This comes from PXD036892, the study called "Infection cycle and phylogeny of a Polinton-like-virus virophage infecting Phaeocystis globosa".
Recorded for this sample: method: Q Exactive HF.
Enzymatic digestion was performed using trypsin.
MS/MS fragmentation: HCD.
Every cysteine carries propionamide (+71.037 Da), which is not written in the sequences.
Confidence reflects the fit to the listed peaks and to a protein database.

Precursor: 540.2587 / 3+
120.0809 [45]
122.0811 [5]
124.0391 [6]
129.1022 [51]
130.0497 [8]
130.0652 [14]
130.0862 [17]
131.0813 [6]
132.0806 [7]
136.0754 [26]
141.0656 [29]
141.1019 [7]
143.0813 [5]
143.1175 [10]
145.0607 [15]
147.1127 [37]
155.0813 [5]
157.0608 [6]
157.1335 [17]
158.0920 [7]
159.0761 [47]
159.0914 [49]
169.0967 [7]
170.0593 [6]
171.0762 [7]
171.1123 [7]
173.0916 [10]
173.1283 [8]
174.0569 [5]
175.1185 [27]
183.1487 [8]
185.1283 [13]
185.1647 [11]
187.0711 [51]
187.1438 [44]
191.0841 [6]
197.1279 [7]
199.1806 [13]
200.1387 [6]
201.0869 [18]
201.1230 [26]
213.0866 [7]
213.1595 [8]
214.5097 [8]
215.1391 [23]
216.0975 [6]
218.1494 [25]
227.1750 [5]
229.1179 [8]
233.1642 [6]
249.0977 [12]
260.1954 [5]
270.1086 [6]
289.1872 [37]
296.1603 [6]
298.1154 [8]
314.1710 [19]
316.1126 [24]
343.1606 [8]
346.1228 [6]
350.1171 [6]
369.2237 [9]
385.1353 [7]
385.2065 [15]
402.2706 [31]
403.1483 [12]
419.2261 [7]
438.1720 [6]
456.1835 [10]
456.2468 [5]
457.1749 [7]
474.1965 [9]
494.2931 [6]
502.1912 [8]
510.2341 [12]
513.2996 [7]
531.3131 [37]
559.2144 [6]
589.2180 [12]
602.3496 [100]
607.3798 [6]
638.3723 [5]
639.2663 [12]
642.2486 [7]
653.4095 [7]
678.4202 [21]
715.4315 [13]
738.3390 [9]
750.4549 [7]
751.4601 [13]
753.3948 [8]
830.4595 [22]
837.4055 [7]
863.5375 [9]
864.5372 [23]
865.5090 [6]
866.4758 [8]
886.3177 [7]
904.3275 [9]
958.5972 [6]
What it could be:
* GEEWGTEDIAEIAAK: 99%
Modified residues: none
Molecular formula: C70H107N17O27
Precursor error: +1.3 ppm
Bond coverage: 12 of 14
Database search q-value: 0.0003
Protein: Adenosine kinase (PANT1444_LOCUS18056, A0A7S0HYE6)
Position in protein: 213-227
Precursor neutral mass: 1617.754 Da
Residues the ladder does not order: G1-E2, T6-E7
Fragment assignments: {"y1-H2O": 129.1022, "y1-NH3": 130.0862, "y1": 147.1127, "a2": 159.0761, "immonium W": 159.0914, "b2": 187.0711, "y2-H2O": 200.1387, "y2-NH3": 201.1230, "y2": 218.1494, "y3": 289.1872, "int(IAE-H2O)": 296.1603, "int(IAE)": 314.1710, "b3": 316.1126, "int(TED)": 346.1228, "int(AEIA)": 385.2065, "y4": 402.2706, "int(GTED)": 403.1483, "a4": 474.1965, "b4": 502.1912, "y5-H2O": 513.2996, "y5": 531.3131, "b5": 559.2144, "y6": 602.3496, "b6-H2O": 642.2486, "y7": 715.4315, "y8": 830.4595, "b8-H2O": 886.3177, "b8": 904.3275}